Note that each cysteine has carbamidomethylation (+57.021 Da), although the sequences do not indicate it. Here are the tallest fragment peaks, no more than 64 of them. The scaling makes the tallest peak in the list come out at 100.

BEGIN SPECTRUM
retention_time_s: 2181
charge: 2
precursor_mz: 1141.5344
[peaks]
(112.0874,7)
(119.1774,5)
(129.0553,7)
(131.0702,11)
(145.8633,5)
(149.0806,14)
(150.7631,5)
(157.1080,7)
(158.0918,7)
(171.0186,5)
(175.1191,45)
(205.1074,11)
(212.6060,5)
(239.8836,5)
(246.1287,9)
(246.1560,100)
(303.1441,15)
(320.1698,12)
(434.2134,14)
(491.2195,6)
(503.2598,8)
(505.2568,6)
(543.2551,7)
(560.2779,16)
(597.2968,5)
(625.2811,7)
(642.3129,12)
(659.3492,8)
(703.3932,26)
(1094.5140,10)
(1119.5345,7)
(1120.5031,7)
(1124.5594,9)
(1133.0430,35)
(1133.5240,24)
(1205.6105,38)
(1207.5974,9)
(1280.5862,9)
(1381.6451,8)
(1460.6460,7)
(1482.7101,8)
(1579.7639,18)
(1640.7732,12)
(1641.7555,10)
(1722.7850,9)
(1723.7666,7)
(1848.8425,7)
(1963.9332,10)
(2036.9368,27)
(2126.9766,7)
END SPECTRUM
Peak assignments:
| m/z | ion |
|---|---|
| 246.1560 | y2 |
| 175.1191 | y1 |
| 1133.0430 | parent-NH3++ |
| 2036.9368 | b19 |
| 560.2779 | y6 |
| 303.1441 | b2-NH3 |
| 434.2134 | b3 |
| 320.1698 | b2 |
| 642.3129 | b5 |
| 1640.7732 | y16 |
| 1094.5140 | y11 |
| 1722.7850 | b15 |
| 1280.5862 | y12 |
| 1381.6451 | y13 |
| 1482.7101 | y14 |
| 659.3492 | y7 |
| 503.2598 | y5 |
| 112.0874 | Imm-R-NH3 |
| 158.0918 | y1-NH3 |
| 1848.8425 | y18 |
| 625.2811 | b5-NH3 |
| 543.2551 | y6-NH3 |
| 157.1080 | y1-H2O |
| 1460.6460 | b13 |
| 505.2568 | b4 |
Top candidate: YRNAHSATTWSGQYVGGAEAR - almost certain
Formula: C98H144N32O32; Calculated mass: 2281.0624 Da; Intensity explained: 60%; Protein match: Streptavidin (P22629); Location: 107-127; Observed mass: 2281.054 Da; Cleavage: one end was not made by the enzyme

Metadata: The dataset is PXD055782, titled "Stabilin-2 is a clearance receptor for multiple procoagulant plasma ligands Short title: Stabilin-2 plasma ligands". Organism(s): Homo sapiens. Sample conditions: material: cultured cells incubated with human plasma; treatment: human plasma and biotin (TurboID proximity labeling); extract: streptavidin pull-down of biotinylated proteins. enzyme=trypsin. Which instrument and fragmentation? Q Exactive and HCD.